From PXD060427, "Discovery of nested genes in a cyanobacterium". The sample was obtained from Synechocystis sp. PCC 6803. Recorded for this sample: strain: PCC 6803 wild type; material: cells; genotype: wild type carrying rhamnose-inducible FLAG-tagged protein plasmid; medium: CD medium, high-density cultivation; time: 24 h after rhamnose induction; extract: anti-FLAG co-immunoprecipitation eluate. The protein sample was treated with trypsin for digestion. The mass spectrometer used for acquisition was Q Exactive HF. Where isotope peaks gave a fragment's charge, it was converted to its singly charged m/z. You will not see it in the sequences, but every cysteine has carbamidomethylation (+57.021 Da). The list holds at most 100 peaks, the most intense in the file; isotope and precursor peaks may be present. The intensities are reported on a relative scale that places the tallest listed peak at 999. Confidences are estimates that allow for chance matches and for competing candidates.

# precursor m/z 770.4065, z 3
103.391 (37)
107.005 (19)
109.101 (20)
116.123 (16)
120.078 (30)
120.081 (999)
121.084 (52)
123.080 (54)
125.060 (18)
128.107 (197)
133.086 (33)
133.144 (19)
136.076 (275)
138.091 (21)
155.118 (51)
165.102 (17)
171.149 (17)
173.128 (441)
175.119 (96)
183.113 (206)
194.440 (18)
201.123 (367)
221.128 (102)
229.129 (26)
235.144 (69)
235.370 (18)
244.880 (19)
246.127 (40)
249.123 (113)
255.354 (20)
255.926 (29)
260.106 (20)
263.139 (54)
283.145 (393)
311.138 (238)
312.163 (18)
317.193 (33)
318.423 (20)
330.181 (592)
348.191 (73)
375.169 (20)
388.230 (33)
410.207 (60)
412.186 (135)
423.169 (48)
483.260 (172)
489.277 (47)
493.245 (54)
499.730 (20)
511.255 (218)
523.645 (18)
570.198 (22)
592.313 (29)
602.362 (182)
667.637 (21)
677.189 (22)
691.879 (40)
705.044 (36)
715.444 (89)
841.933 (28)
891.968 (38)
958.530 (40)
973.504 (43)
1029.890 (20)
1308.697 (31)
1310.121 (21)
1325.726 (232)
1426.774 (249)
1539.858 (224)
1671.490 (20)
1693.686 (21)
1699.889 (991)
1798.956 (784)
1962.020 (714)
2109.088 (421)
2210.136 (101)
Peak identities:
y1	175.119
y3	317.193
y4	388.230
y5	489.277
y6	602.362
y7	715.444
y9	958.530
y12	1325.726
y13	1426.774
y14	1539.858
y15	1699.889
y16	1798.956
y17	1962.020
y18	2109.088
y19	2210.136
b2	201.123
b3	348.191
b4	511.255
y2-NH3	229.129
y12-NH3	1308.697
y15-NH3 2+	841.933
b2-H2O	183.113
b3-H2O	330.181
b4-H2O	493.245
b5-H2O	592.313
a2	173.128
a4	483.260
internal TF-CO	221.128
internal YV-CO	235.144
internal TF	249.123
internal VC	260.106
internal YV	263.139
internal FY-CO	283.145
internal FY	311.138
internal CIT	375.169
internal FYV	410.207
internal TFY	412.186
internal YVC	423.169
imm F	120.081
imm Y	136.076
imm F M+1	121.084
Shortlist:
1. VTFYVCITPNRNEILTAAAR (prob. 99%)
Explained intensity: 89% | Bond coverage: 15 of 19 | From protein: Flotillin family inner membrane protein sll1021 (sll1021, P72929) | Taxon: Synechocystis sp. | Order not shown by the fragments: P9-R11, N12-E13